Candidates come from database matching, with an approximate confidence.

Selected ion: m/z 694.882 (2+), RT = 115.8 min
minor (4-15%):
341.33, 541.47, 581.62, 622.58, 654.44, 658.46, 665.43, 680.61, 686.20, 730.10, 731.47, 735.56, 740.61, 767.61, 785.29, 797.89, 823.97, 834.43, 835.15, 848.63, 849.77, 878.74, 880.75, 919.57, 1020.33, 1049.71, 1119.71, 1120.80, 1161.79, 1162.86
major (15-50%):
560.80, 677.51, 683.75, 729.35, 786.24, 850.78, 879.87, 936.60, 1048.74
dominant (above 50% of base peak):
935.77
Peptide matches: {"[Carbamidomethyl]-VLAEALINEGFR": 0.70}
Assignments:
| m/z | ion |
|---|---|
| 622.58 | y5+ |
| 735.56 | y6+ |
| 848.63 | y7+ |
| 919.57 | y8+ |
| 1048.74 | y9+ |
| 1119.71 | y10+ |
| 341.33 | b3+ |
| 541.47 | b5+ |
| 654.44 | b6+ |
| 767.61 | b7+ |
| 686.20 | p-H2O++ |

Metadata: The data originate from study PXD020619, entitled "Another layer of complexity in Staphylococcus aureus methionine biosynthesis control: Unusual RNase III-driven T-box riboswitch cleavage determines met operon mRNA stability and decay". Sample species: Staphylococcus aureus subsp. aureus str. Newman. The protein sample was treated with trypsin for digestion. MS/MS fragmentation: CID. Fragment masses are of low resolution, good to about 0.5 m/z.